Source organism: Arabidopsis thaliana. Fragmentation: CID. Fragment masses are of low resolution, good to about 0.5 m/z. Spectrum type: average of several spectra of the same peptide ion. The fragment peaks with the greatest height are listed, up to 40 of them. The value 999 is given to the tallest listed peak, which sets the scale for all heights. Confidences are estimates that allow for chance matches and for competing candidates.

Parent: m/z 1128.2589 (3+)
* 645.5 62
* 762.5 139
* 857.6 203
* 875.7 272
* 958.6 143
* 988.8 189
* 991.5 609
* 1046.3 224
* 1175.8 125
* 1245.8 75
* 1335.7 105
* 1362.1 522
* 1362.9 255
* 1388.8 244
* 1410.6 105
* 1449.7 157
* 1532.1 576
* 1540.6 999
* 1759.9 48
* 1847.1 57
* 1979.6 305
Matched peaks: 1046.3 is y15++; 1175.8 is y18++; 1362.1 is y22++; 762.5 is b4; 875.7 is b5; 1540.6 is b23++; 1245.8 is y20-H2O++; 857.6 is b5-H2O; 958.6 is b6-H2O; 1388.8 is b11-NH3
Match: (itraq8)-QDITITGASTLPK(itraq8)DEVDQMVQEAER
Certainty: 90%
Mods: an iTRAQ 8-plex tag on the N-terminus and an iTRAQ 8-plex tag on K13; Formula: C129[13C]14H240N38[15N]2O51S; Calculated mass: 3381.7547 Da; Share of listed intensity explained: 54%; Source protein: Heat shock 70 kDa protein 6, chloroplastic (HSP70-6, Q9STW6); Location: 568-592; Order not fixed by the main ion series: Q1-I3, T6-G7, A8-T10, L11-A23, E24-R25